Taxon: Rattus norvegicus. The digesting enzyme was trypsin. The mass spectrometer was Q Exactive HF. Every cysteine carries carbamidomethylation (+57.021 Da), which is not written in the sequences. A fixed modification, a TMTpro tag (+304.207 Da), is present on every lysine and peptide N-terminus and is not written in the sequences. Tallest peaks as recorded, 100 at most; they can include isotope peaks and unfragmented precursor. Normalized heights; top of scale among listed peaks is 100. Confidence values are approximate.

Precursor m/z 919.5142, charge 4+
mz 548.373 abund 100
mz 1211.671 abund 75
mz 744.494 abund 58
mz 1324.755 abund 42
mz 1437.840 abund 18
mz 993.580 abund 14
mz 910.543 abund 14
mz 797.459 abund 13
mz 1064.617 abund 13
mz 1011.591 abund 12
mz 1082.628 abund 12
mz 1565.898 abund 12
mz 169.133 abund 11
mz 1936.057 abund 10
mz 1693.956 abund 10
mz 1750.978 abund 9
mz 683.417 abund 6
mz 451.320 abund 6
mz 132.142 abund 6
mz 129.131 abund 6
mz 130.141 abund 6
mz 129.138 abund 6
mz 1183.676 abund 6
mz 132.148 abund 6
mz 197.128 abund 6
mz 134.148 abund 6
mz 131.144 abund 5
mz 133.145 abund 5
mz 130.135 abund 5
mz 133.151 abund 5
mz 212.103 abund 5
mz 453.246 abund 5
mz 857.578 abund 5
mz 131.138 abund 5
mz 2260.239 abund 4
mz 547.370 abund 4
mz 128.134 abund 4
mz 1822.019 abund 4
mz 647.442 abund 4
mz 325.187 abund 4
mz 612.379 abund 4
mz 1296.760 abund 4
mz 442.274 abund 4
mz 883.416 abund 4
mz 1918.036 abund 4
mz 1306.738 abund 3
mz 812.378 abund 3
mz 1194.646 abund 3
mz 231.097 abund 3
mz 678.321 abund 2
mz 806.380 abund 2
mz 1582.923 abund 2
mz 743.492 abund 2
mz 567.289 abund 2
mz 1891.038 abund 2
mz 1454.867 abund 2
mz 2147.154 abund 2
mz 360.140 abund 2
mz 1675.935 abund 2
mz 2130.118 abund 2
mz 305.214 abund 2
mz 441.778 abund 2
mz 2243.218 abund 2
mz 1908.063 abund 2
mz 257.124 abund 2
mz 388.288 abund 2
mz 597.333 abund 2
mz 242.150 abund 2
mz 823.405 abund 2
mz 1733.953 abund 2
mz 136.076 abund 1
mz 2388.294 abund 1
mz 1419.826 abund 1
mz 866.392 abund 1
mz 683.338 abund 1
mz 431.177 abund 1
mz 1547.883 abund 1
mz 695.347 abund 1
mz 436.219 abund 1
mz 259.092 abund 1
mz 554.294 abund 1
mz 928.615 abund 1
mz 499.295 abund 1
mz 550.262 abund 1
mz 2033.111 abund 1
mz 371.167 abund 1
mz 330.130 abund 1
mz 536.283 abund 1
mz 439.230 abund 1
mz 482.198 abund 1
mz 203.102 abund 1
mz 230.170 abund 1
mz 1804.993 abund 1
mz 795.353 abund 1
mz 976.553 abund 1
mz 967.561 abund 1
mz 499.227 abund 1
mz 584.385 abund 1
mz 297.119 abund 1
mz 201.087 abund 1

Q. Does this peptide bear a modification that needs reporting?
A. No, nothing to report.

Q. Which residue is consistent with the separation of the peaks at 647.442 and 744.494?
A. Between the peaks lies a gap of 97.052, matching proline (P), for which the residue mass is 97.053.

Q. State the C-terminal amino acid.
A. K, that is, lysine.

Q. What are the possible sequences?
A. HGLANLTAELLQQGANPNLQTEEALPVPK
Assignment confidence: 99%
Alternatives: n/a

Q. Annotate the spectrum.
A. 128.13 -> reporter ion | 129.13 -> reporter ion | 129.14 -> reporter ion | 130.14 -> reporter ion | 130.14 -> reporter ion | 131.14 -> reporter ion | 131.14 -> reporter ion | 132.14 -> reporter ion | 132.15 -> reporter ion | 133.15 -> reporter ion | 133.15 -> reporter ion | 134.15 -> reporter ion | 169.13 -> int. PV-CO | 197.13 -> int. PV | 201.09 -> int. AE | 203.10 -> int. TE-CO | 212.10 -> int. NP | 231.10 -> int. TE | 242.15 -> int. LQ | 257.12 -> int. QQ | 259.09 -> int. EE | 305.21 -> cleaved tag | 325.19 -> int. PNL | 330.13 -> int. EEA | 360.14 -> int. TEE | 371.17 -> int. QGAN | 431.18 -> int. TEEA | 439.23 -> int. NPNL | 442.27 -> b1 | 451.32 -> y1 | 453.25 -> int. PNLQ | 499.30 -> b2 | 548.37 -> y2 | 554.29 -> int. PNLQT | 584.39 -> a3 | 597.33 -> b9-H2O(2+) | 612.38 -> b3 | 647.44 -> y3 | 683.34 -> int. PNLQTE | 683.42 -> b4 | 744.49 -> y4 | 797.46 -> b5 | 857.58 -> y5 | 910.54 -> b6 | 928.62 -> y6 | 993.58 -> b7-H2O | 1011.59 -> b7 | 1064.62 -> b8-H2O | 1082.63 -> b8 | 1183.68 -> a9 | 1194.65 -> b20(2+) | 1211.67 -> b9 | 1296.76 -> a10 | 1306.74 -> b10-H2O | 1324.76 -> b10 | 1419.83 -> b11-H2O | 1437.84 -> b11 | 1547.88 -> b12-H2O | 1565.90 -> b12 | 1675.94 -> b13-H2O | 1693.96 -> b13 | 1733.95 -> b14-NH3 | 1750.98 -> b14 | 1804.99 -> b15-NH3 | 1822.02 -> b15 | 1908.06 -> a16 | 1918.04 -> b16-H2O | 1936.06 -> b16 | 2033.11 -> b17 | 2130.12 -> b18-NH3 | 2147.15 -> b18 | 2243.22 -> b19-NH3 | 2260.24 -> b19 | 2388.29 -> b20